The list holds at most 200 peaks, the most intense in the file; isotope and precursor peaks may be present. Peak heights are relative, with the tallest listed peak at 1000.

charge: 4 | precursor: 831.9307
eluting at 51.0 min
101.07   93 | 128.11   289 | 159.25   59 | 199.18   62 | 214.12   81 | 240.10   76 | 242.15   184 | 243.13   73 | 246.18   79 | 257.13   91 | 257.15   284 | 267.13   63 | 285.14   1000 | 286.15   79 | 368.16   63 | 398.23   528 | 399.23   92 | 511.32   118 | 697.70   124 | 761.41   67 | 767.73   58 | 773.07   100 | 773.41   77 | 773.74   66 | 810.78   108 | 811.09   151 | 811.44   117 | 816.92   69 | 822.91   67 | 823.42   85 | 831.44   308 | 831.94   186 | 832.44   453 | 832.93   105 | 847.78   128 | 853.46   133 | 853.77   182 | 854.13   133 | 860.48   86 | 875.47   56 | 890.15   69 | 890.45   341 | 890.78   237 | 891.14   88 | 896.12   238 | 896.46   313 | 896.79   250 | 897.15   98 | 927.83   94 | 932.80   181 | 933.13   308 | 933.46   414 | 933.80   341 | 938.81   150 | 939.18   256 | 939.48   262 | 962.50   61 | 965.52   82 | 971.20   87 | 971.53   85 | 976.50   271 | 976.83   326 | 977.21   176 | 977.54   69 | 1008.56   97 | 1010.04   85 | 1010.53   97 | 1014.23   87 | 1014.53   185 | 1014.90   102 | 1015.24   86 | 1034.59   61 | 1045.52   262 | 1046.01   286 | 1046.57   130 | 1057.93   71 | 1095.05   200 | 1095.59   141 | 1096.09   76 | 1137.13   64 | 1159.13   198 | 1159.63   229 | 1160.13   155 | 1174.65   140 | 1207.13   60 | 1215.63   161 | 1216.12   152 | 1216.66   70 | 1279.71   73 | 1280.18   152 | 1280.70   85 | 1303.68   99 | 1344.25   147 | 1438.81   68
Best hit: [+42.0106]-LEILQQQLQVANEARDSAQTSVTQAQREK, 90%
Modified residues: acetylation on the N-terminus
Molecular formula: C138H234N44O51
Theoretical neutral mass: 3323.7070 Da
Precursor error: -4.0 ppm
Cleavages seen: 9 of 28
Protein: Nuclear mitotic apparatus protein 1 (NUMA1, Q14980)
Order not shown by the fragments: L1-E2, A11-T20, S21-K29
Annotation:
285.14: b2+
398.23: b3+
976.83: y26+++ isotope
896.46: y24+++ isotope
128.11: a1+
1046.01: y19++ isotope
257.15: a2+
976.50: y26+++
1045.52: y19++
896.79: y24+++ 2nd isotope
896.12: y24+++
1095.05: y20++
831.94: parent++++
1215.63: y22++
938.81: y25+++
1046.57: y9+
511.32: b4+
1008.56: b8+
101.07: imm Q
399.23: b3+ isotope
286.15: b2+ isotope
267.13: b2-H2O+

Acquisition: Organism: Homo sapiens. For digestion, trypsin was used. Tandem mass spectra were obtained by HCD.